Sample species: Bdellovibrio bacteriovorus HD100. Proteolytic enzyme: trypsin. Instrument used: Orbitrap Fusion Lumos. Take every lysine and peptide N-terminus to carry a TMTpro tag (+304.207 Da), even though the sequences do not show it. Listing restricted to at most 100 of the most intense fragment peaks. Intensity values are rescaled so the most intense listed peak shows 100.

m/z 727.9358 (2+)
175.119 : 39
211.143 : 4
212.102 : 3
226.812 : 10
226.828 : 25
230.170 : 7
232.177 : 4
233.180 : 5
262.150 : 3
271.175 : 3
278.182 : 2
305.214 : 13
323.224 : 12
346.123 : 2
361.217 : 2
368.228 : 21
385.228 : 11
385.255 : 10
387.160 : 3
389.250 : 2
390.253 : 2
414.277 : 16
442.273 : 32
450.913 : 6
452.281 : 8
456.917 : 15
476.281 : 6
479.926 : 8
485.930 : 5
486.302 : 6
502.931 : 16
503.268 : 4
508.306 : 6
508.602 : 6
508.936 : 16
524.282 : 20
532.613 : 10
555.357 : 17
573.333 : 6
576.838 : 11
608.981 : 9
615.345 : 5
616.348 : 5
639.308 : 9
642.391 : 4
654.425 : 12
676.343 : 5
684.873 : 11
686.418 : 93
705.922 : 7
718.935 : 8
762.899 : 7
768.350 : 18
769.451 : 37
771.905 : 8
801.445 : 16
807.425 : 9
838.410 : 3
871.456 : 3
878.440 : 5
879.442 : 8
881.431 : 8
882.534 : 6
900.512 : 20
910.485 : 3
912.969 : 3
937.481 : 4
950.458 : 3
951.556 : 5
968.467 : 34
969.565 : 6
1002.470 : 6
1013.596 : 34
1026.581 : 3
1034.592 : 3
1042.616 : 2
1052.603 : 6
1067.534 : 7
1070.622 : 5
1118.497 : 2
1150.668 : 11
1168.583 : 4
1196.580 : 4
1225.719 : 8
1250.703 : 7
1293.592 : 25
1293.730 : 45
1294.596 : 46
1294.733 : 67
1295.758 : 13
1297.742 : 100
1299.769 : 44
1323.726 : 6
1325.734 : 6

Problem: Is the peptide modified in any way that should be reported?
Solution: Negative.

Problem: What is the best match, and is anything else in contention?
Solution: HLVDLSTPLR
ID confidence: 99%
Next best: n/a

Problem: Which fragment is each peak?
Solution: 686.418 -> y6, 175.119 -> y1, 769.451 -> b4, 1013.596 -> y9, 442.273 -> b1, 368.228 -> y3-NH3, 900.512 -> y8, 555.357 -> b2, 414.277 -> a1, 801.445 -> y7, 305.214 -> intact tag, 654.425 -> b3, 385.255 -> y3, 718.935 -> p-H2O²⁺, 476.281 -> b6-H2O²⁺, 1052.603 -> b7-H2O, 486.302 -> y4, 573.333 -> y5, 882.534 -> b5, 969.565 -> b6, 951.556 -> b6-H2O, 1070.622 -> b7, 271.175 -> y2-NH3, 1042.616 -> a7

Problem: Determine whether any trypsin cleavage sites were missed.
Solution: Zero.

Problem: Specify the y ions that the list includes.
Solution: y1, y3, y4, y5, y6, y7, y8 and y9.